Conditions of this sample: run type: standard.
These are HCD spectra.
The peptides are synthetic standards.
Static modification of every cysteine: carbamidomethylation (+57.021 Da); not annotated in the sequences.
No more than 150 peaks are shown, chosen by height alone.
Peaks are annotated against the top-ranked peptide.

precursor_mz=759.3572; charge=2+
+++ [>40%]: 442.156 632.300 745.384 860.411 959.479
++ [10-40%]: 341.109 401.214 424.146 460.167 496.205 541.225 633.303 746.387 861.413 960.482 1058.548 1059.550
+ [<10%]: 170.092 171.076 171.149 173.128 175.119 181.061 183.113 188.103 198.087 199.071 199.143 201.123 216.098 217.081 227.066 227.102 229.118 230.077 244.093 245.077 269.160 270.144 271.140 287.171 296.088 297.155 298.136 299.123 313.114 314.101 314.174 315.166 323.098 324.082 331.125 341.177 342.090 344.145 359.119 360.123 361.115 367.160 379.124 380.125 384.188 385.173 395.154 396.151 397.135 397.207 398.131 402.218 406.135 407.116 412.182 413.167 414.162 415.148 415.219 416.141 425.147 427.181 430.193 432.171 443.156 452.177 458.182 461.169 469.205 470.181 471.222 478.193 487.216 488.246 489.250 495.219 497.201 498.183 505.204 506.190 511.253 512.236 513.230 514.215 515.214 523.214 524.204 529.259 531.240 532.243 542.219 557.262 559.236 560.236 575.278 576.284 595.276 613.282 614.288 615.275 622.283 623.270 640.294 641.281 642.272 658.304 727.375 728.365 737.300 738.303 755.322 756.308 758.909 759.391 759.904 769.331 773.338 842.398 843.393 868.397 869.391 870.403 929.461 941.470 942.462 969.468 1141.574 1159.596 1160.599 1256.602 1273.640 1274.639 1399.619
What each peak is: 175.119 -> y1 | 401.214 -> y3 | 488.246 -> y4 | 575.278 -> y5 | 632.300 -> y6 | 745.384 -> y7 | 860.411 -> y8 | 959.479 -> y9 | 1058.548 -> y10 | 1159.596 -> y11 | 1273.640 -> y12 | 245.077 -> b2 | 359.119 -> b3 | 460.167 -> b4 | 559.236 -> b5 | 658.304 -> b6 | 773.338 -> b7 | 384.188 -> y3-NH3 | 471.222 -> y4-NH3 | 557.262 -> y5-H2O | 614.288 -> y6-H2O | 615.275 -> y6-NH3 | 727.375 -> y7-H2O | 842.398 -> y8-H2O | 941.470 -> y9-H2O | 1256.602 -> y12-NH3 | 227.066 -> b2-H2O | 341.109 -> b3-H2O | 342.090 -> b3-NH3 | 442.156 -> b4-H2O | 541.225 -> b5-H2O | 640.294 -> b6-H2O | 641.281 -> b6-NH3 | 755.322 -> b7-H2O | 756.308 -> b7-NH3 | 868.397 -> b8-H2O | 869.391 -> b8-NH3 | 217.081 -> a2 | 331.125 -> a3 | 432.171 -> a4 | 531.240 -> a5 | 171.149 -> int. VV-CO | 173.128 -> int. TV-CO | 183.113 -> int. TV-H2O | 188.103 -> int. NT-CO | 198.087 -> int. NT-H2O | 199.143 -> int. VV | 201.123 -> int. TV | 216.098 -> int. NT | 227.102 -> int. PE | 229.118 -> int. DI | 230.077 -> int. DN | 297.155 -> int. NTV-H2O | 314.174 -> int. VVD | 315.166 -> int. NTV | 415.219 -> int. TVVD | 430.193 -> int. DNTV | 360.123 -> b3 isotope | 402.218 -> y3 isotope | 443.156 -> b4-H2O isotope | 461.169 -> b4 isotope | 489.250 -> y4 isotope | 532.243 -> a5 isotope | 560.236 -> b5 isotope | 576.284 -> y5 isotope | 633.303 -> y6 isotope | 746.387 -> y7 isotope | 861.413 -> y8 isotope | 960.482 -> y9 isotope | 1059.550 -> y10 isotope | 1160.599 -> y11 isotope | 1274.639 -> y12 isotope
Candidates:
  EDNTVVDIGSSPER 0.99
Modifications: none; Elemental formula: C61H100N18O27; Calculated mass: 1516.7005 Da; Mass error: -0.4 ppm; Bonds covered: 11 of 13